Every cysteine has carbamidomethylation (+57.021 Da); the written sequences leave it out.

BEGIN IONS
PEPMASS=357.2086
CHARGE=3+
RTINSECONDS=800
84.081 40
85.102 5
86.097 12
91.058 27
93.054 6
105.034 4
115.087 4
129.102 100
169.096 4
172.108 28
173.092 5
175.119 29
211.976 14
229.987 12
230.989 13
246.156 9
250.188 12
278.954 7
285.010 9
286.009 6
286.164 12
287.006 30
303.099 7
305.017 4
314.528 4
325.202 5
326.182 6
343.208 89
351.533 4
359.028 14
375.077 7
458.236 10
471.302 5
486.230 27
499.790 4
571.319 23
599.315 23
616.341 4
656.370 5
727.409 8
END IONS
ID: AERELKPAR
How sure: 0.99
Elemental formula: C45H80N16O14
Calculated mass: 1068.6040 Da
Precursor mass error: -0.0 ppm
Intensity explained: 51%
Cleavages seen: 6 of 8
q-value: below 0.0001
Observed mass: 1068.604 Da
Order not shown by the fragments: E2-E4
Explained peaks: 84.081 imm K-17; 86.097 imm L/I; 172.108 y3^2; 173.092 a2; 175.119 y1; 246.156 y2; 326.182 y3-17; 343.208 y3; 351.533 precursor-17^3; 458.236 a4; 471.302 y4; 486.230 b4; 499.790 y8^2; 571.319 a5; 599.315 b5; 727.409 b6

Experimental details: The study covers Homo sapiens and Mus musculus. Digestion protease: trypsin. Measurements were performed with Q Exactive as the instrument.